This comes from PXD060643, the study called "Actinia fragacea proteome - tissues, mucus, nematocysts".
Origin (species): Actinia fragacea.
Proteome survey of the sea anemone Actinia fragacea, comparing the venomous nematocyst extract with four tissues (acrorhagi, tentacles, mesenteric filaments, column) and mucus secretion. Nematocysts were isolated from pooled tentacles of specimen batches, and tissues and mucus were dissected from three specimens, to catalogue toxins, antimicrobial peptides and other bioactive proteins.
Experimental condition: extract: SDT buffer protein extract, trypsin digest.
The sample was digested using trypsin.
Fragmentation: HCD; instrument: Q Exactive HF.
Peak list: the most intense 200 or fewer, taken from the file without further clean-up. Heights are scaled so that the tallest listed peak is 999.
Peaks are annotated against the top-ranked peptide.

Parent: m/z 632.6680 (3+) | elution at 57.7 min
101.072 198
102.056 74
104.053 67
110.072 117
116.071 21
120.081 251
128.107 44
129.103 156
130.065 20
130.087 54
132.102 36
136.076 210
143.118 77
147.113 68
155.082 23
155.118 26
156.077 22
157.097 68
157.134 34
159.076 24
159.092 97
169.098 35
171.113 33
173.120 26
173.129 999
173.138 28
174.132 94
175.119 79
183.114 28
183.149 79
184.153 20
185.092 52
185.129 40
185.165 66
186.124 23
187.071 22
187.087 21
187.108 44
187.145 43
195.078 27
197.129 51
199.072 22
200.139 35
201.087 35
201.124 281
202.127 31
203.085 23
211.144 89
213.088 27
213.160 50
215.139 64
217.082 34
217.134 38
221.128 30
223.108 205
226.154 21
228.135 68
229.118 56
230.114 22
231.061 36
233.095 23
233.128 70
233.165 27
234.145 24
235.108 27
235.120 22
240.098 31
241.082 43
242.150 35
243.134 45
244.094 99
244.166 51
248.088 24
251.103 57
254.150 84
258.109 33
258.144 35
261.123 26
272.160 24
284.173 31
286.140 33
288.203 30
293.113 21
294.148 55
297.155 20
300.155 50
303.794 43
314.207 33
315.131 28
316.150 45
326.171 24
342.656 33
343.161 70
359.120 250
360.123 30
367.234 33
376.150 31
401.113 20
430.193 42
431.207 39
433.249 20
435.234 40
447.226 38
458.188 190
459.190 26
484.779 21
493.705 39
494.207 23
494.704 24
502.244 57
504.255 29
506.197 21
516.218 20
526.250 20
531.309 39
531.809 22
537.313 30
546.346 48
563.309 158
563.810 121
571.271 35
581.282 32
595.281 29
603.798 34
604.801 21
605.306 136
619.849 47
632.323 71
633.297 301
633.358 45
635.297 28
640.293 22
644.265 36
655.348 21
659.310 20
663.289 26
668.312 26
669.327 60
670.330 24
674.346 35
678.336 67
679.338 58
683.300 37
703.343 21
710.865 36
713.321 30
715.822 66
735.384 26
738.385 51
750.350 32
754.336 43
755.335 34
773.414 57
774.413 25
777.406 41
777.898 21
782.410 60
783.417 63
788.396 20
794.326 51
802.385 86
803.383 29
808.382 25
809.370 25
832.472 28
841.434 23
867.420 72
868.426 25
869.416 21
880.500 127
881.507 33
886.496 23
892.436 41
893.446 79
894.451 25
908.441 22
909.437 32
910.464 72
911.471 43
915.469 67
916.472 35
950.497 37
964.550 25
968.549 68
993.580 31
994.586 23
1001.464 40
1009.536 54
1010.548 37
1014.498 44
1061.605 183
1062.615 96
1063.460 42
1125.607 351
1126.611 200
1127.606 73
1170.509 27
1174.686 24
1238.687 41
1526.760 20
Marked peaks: {"101.072": "immonium Q", "104.053": "immonium M", "110.072": "immonium H", "129.103": "y1-H2O", "130.087": "y1-NH3", "147.113": "y1", "173.129": "a2", "174.132": "a2 isotope", "183.114": "b2-H2O", "201.124": "b2", "202.127": "b2 isotope", "294.148": "y2", "314.207": "int(LIS)", "316.150": "b3", "343.161": "int(DQV)", "359.120": "int(DDQ)", "360.123": "int(DDQ) isotope", "431.207": "y3", "458.188": "int(VDDQ)", "459.190": "int(VDDQ) isotope", "502.244": "y4", "531.309": "y10-CH4SO++", "531.809": "y10-CH4SO++ isotope", "537.313": "y5-CH4SO", "563.309": "y10++", "563.810": "y10++ isotope", "619.849": "y11++", "640.293": "b6-H2O", "738.385": "y7-CH4SO", "782.410": "y14-NH3++", "802.385": "y7", "803.383": "y7 isotope", "915.469": "y8", "916.472": "y8 isotope", "1061.605": "y10-CH4SO", "1062.615": "y10-CH4SO isotope", "1125.607": "y10", "1126.611": "y10 isotope", "1127.606": "y10 2nd isotope", "1238.687": "y11"}
Likeliest peptide: TVDDQVLPLISNVAHM[Oxidation]K
P(correct): 0.99
Modified residues: oxidation on M16; Calculated monoisotopic mass: 1894.9822 Da; Mass error: -0.0 ppm; Bonds covered: 10 of 16; Protein: Large ribosomal subunit protein eL6 (LOC116291922, A0A6P8HF32); Residues: 203-219